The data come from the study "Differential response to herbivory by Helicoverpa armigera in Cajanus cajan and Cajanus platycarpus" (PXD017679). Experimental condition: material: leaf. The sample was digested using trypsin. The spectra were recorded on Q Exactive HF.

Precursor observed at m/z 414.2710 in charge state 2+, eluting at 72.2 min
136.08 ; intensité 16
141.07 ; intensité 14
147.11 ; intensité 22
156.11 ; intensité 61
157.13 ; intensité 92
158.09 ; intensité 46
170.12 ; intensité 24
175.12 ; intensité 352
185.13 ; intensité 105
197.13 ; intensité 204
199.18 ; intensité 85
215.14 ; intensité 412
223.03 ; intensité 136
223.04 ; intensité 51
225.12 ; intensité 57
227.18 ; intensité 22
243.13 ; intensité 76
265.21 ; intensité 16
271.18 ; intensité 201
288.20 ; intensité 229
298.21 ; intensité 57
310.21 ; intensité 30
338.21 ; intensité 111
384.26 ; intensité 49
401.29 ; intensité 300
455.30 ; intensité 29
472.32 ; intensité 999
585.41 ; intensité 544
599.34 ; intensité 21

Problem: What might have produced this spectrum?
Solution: ELIAIIR
Confidence: 95%
Close rivals: none

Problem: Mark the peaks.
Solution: 175.12 y1; 288.20 y2; 401.29 y3; 472.32 y4; 585.41 y5; 243.13 b2; 158.09 y1-NH3; 271.18 y2-NH3; 384.26 y3-NH3; 455.30 y4-NH3; 225.12 b2-H2O; 338.21 b3-H2O; 215.14 a2; 157.13 int. IA-CO; 185.13 int. IA; 199.18 int. LI-CO; 227.18 int. LI; 298.21 int. LIA

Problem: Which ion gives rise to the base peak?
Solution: The peak at m/z 472.32 is y4: the last 4 residues (AIIR), charge 1+.

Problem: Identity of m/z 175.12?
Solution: Ion y1 is the peak at m/z 175.12: the last residue (R), charge 1+.